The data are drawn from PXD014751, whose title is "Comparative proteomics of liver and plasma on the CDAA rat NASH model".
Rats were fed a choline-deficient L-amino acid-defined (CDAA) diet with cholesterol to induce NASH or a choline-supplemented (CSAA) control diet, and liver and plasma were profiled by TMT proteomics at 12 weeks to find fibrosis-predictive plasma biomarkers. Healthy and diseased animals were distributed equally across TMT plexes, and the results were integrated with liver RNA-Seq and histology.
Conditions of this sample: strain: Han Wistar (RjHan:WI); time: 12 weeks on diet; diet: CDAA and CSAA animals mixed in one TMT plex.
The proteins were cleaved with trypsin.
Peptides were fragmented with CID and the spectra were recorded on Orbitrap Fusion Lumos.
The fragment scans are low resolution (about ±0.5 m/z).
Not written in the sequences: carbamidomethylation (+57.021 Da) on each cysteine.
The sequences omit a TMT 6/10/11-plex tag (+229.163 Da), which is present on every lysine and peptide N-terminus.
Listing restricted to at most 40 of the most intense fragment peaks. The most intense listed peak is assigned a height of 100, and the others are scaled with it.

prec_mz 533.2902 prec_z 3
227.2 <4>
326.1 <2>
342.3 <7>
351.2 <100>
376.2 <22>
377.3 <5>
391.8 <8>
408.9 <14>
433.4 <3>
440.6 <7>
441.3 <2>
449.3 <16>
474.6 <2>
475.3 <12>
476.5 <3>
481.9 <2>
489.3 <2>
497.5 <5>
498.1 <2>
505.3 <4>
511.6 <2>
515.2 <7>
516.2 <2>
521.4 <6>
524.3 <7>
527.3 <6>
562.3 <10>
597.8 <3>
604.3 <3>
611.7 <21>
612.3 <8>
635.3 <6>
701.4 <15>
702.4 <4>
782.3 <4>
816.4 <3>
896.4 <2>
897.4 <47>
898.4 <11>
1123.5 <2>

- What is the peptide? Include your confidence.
  YQNFDPEVK
ID confidence: 99%

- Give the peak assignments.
  y1 = 376.2, y2 = 475.3, y3 = 604.3, y4 = 701.4, y4^2 = 351.2, y5 = 816.4, y5^2 = 408.9, b3 = 635.3, b4 = 782.3, b4^2 = 391.8, b5 = 897.4, b5^2 = 449.3, b7 = 1123.5, b7^2 = 562.3, b8^2 = 611.7, y4-H2O^2 = 342.3, precursor-H2O^3 = 527.3, y1 iso1 = 377.3, y2 iso1 = 476.5, y4 iso1 = 702.4, b5 iso1 = 898.4

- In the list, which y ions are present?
  y1, y2, y3, y4 and y5.